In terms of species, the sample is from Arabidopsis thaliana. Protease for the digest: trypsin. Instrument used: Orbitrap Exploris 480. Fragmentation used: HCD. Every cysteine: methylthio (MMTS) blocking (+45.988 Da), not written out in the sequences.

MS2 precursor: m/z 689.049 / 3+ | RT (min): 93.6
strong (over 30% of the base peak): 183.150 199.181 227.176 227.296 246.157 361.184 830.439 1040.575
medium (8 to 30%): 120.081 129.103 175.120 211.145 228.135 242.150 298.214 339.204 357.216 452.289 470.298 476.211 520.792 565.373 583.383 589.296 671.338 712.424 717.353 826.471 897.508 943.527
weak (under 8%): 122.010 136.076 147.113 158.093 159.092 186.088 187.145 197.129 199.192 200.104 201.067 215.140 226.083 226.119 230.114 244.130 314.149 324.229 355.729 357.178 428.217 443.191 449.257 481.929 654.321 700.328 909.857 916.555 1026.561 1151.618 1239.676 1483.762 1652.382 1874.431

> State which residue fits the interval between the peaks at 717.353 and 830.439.
A difference of 113.086 is observed; it matches leucine or isoleucine (L/I), residue mass 113.084.

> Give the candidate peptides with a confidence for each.
IIAATIENAQPILQIDN[+0.9840]AR
Confidence: secure

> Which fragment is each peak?
158.093 → y1-NH3+
175.120 → y1+
183.150 → int. PI-CO
186.088 → int. NA
187.145 → int. TI-CO
197.129 → int. TI-H2O
199.181 → a2+
200.104 → int. AQ
211.145 → int. PI
215.140 → int. TI
226.119 → int. QP
227.176 → b2+
242.150 → int. LQ
244.130 → int. AAT
246.157 → y2+
298.214 → b3+
314.149 → int. NAQ
324.229 → int. PIL
339.204 → int. QPI
357.178 → int. IEN
357.216 → int. IAAT
361.184 → y3+
428.217 → int. IENA
443.191 → int. ENAQ
452.289 → b5-H2O+
470.298 → b5+
476.211 → y4+
520.792 → y9++
565.373 → b6-H2O+
583.383 → b6+
589.296 → y5+
700.328 → y6-NH3+
712.424 → b7+
717.353 → y6+
826.471 → b8+
830.439 → y7+
897.508 → b9+
943.527 → y8+
1040.575 → y9+
1151.618 → y10-NH3+
1239.676 → y11+

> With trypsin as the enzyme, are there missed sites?
No missed cleavages.

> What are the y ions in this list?
y1, y2, y3, y4, y5, y6, y7, y8, y9 and y11.

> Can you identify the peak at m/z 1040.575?
m/z 1040.575 is labelled y9+, which refers to the last 9 residues (PILQIDNAR), charge 1+.